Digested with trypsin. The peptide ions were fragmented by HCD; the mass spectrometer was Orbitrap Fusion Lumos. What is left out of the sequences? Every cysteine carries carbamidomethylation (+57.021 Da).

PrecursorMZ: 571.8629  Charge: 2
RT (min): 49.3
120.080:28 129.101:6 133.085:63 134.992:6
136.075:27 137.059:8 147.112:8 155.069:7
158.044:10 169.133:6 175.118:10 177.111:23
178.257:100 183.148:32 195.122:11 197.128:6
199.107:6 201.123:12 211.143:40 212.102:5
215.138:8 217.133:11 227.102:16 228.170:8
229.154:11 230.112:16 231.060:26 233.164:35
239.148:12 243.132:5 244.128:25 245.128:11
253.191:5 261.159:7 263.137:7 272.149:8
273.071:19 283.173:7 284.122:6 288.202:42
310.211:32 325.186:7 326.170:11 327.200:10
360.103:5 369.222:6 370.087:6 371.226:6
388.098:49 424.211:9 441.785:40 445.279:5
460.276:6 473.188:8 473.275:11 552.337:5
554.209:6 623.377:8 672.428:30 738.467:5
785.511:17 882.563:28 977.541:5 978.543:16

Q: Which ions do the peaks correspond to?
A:
y1	147.112
y4	460.276
y6	672.428
y7	785.511
y8	882.563
y8(2+)	441.785
b2	261.159
y1-H2O	129.101
a2	233.164
imm. F	120.080

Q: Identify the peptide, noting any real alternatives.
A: FLPLVIEALK
Estimated probability: 99%